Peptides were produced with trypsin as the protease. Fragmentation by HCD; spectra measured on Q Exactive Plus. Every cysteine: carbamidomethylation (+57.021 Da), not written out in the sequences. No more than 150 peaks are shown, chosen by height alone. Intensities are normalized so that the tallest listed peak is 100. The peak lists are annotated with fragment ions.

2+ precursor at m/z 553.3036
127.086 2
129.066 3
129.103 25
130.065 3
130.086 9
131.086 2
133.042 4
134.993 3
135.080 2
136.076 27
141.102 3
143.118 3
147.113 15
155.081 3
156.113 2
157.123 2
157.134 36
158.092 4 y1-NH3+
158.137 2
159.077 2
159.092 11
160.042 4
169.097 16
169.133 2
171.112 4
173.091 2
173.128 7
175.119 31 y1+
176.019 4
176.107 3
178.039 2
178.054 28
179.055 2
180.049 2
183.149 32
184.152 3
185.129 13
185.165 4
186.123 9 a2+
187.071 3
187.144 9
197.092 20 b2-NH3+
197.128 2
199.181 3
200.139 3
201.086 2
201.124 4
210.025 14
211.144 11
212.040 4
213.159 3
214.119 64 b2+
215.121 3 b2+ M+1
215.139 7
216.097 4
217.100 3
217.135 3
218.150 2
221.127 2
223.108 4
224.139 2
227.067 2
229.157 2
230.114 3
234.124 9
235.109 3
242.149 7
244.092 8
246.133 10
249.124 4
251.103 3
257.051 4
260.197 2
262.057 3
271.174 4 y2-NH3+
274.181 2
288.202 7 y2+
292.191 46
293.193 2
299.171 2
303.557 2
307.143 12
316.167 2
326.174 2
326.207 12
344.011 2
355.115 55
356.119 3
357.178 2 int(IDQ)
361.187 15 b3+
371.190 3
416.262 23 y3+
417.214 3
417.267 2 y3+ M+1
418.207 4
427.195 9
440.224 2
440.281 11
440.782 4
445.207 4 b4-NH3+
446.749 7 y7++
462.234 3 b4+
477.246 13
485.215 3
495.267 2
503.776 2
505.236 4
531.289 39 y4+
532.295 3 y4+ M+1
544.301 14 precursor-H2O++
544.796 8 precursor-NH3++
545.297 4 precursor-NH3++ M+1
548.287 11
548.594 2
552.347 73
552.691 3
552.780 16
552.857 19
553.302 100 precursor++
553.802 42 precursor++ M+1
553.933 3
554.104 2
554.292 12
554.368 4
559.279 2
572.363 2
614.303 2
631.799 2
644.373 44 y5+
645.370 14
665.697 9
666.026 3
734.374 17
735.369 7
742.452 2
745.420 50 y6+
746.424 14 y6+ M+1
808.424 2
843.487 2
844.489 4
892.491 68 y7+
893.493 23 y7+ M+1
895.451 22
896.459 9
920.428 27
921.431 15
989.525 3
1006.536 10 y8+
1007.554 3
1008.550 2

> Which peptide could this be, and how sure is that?
VNFTIDQIR, probability 0.99
Looks chimeric with: ALGEWAGLCK, 2+, precursor 552.78. Ions: y1+ at 147.113 | b2+ at 185.129 | b3+ at 242.149 | y2+ at 307.143 | b4+ at 371.190 | y4+ at 477.246 | y5+ at 548.287 | y8+ at 920.428